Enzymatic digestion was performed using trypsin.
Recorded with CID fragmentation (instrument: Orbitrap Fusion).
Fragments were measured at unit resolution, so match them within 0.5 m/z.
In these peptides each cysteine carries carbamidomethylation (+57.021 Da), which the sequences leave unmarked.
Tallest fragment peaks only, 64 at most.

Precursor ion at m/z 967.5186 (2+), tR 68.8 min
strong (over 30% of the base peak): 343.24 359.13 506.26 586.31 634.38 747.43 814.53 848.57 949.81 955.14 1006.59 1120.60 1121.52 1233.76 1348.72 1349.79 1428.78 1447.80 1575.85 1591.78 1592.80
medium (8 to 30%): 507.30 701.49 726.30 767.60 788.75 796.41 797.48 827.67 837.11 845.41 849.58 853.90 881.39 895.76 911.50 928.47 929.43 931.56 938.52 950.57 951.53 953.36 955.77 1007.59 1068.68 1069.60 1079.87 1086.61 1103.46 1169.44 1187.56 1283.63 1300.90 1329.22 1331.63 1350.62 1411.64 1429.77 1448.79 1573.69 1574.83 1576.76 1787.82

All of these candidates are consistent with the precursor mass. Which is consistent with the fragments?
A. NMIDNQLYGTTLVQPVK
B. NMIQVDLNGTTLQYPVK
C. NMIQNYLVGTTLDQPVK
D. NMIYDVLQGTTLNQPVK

Answer: B, NMIQVDLNGTTLQYPVK. The b and y ion matches total 7 for A, 25 for B, 10 for C and 9 for D.

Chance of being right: 99%
Peak identities: {"343.24": "y3", "506.26": "y4", "634.38": "y5", "747.43": "y6", "848.57": "y7", "1006.59": "y9", "1120.60": "y10", "1233.76": "y11", "1348.72": "y12", "1447.80": "y13", "1575.85": "y14", "788.75": "y14^2", "359.13": "b3", "586.31": "b5", "701.49": "b6", "814.53": "b7", "928.47": "b8", "1086.61": "b10", "1187.56": "b11", "1428.78": "b13", "1591.78": "b14", "1787.82": "b16", "931.56": "y8-H2O", "1331.63": "y12-NH3", "796.41": "b7-H2O", "797.48": "b7-NH3", "911.50": "b8-NH3", "1069.60": "b10-NH3", "1283.63": "b12-NH3", "1411.64": "b13-NH3", "1573.69": "b14-H2O", "1574.83": "b14-NH3", "507.30": "y4 isotope", "849.58": "y7 isotope", "929.43": "b8 isotope", "1007.59": "y9 isotope", "1121.52": "y10 isotope", "1349.79": "y12 isotope", "1448.79": "y13 isotope", "1576.76": "y14 isotope", "1592.80": "b14 isotope"}